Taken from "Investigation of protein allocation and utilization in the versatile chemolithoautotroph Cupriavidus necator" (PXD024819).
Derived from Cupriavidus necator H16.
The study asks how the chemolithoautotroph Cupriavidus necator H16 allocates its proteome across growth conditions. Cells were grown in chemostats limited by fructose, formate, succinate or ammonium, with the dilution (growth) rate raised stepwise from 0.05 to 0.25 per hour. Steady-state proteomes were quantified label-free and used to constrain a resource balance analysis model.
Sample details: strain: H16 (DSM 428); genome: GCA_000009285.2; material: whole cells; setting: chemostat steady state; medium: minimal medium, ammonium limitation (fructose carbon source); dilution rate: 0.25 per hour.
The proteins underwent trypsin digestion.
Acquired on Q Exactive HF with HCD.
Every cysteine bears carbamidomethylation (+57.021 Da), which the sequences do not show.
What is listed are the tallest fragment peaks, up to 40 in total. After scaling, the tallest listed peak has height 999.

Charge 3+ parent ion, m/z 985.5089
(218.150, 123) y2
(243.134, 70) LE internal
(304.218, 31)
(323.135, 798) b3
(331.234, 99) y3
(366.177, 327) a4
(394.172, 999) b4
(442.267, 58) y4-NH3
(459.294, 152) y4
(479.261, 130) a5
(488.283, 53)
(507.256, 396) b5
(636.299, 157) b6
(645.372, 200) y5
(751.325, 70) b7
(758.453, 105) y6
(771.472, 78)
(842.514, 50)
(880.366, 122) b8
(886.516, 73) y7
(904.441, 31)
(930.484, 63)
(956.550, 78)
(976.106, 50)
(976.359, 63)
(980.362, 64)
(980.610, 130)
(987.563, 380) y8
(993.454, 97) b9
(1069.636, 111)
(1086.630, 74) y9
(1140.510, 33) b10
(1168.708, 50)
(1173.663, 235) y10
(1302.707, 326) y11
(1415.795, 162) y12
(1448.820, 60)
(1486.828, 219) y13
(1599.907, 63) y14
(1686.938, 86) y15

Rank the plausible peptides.
[Gln->pyro-Glu]-QPNALEDELFQSLAIESVTQLWQLAK (99%)

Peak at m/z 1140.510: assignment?
m/z 1140.510 is identified as b10, representing the first 10 residues (QPNALEDELF), charge 1+.

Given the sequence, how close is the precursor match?
Calculated m/z: 985.5097; error: -0.8 ppm.

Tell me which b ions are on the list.
b3, b4, b5, b6, b7, b8, b9 and b10.